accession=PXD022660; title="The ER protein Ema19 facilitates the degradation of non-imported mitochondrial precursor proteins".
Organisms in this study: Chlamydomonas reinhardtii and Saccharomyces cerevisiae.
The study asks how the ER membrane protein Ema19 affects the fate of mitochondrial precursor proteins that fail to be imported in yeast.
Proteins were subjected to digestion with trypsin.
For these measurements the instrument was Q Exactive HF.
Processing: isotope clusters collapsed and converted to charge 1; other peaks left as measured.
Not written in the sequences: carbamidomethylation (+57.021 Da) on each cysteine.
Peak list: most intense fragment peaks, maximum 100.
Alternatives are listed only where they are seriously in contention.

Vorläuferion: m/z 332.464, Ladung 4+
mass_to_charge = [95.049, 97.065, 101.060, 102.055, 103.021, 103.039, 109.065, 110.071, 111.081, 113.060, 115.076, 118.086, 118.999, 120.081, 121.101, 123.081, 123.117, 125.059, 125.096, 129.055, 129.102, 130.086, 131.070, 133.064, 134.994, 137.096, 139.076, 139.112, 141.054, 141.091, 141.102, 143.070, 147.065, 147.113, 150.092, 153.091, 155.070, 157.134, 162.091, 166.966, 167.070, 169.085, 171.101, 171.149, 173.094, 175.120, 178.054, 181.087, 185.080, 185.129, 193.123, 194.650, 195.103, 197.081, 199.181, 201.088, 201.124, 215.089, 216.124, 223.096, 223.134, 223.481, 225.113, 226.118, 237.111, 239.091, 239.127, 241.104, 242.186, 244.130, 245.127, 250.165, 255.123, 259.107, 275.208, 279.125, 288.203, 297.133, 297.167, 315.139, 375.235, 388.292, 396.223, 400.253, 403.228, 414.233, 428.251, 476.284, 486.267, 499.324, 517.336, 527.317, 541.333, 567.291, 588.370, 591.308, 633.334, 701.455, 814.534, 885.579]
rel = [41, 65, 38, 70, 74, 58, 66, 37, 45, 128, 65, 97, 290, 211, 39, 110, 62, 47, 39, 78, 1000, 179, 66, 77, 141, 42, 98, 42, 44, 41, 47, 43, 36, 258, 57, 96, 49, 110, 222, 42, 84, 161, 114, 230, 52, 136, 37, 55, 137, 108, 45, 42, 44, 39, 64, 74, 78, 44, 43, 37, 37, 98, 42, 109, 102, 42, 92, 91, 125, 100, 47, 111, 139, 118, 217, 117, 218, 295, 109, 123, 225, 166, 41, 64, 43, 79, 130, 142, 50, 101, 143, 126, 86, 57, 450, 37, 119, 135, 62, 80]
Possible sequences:
1) VVDKALIAEIKK - low
2) VVDKALLAEIKK - low
Measured neutral mass: 1325.827 Da
Annotated peaks (first sequence):
- 129.102: y1-H2O
- 588.370: y5
- 147.113: y1
- 171.149: a2
- 275.208: y2
- 130.086: y1-NH3
- 388.292: y3
- 517.336: y4
- 701.455: y6
- 428.251: internal DKAL
- 250.165: y4-H2O²⁺
- 499.324: y4-H2O
- 885.579: y8
- 414.233: internal VDKA
- 102.055: imm E
- 814.534: y7
- 194.650: y3²⁺